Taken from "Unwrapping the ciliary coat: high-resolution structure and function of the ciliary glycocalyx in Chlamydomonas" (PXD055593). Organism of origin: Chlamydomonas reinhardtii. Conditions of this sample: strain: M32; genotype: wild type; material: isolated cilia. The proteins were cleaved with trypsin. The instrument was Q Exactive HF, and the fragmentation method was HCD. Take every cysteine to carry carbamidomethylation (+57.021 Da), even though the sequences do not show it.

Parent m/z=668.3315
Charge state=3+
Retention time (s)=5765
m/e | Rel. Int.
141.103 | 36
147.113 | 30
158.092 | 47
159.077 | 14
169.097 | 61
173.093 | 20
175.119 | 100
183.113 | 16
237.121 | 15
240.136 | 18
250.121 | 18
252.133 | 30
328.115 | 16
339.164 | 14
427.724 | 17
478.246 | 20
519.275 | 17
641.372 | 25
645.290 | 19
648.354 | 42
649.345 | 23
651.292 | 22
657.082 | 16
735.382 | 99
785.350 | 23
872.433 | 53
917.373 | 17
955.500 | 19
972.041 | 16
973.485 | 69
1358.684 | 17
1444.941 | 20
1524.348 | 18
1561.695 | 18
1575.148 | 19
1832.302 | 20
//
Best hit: PPATYDGTNITHSAVATMR
Confidence in the match: probable
Runners-up: none
Modifications: none | Calculated mass: 2001.9578 Da | Intensity explained: 61% | Bond coverage: 7 of 18 | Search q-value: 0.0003 | Species: Chlamydomonas reinhardtii | Specificity: one end was not made by the enzyme
Annotation: y1 at 175.119, y4 at 478.246, y6 at 648.354, y7 at 735.382, y8 at 872.433, y9 at 973.485, y13 at 1358.684, b6 at 645.290, y1-NH3 at 158.092, y8-H2O(2+) at 427.724, b8-H2O at 785.350, PA-CO internal at 141.103, GT internal at 159.077, PA internal at 169.097, AT internal at 173.093